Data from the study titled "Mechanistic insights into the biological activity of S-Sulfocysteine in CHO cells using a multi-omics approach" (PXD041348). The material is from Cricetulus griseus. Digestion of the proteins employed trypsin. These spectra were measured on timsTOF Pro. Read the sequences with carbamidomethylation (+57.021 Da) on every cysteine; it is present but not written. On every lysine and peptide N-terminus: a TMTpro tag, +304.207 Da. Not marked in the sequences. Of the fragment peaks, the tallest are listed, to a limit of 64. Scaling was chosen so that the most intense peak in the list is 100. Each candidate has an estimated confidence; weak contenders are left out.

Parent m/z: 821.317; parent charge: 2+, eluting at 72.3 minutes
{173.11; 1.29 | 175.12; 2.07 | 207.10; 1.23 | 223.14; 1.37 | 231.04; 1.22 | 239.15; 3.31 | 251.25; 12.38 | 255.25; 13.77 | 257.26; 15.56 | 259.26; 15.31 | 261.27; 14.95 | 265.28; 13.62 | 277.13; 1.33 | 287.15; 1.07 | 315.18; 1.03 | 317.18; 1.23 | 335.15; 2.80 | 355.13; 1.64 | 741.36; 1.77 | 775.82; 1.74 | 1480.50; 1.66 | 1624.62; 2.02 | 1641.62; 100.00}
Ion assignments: 175.12 [y(1) +R], 335.15 [y(2) +C], 741.36 [b(3) +FCE], 1641.62 [parent]
Hits: {"FCEMCCDCR": "90%"}
Modified residues: only the fixed ones | Molecular formula: C57[13C]7H101N17[15N]2O21S5 | Monoisotopic mass: 1640.6199 Da | Matched intensity: 50% | Bond coverage: 3 of 8 | Precursor neutral mass: 1640.619 Da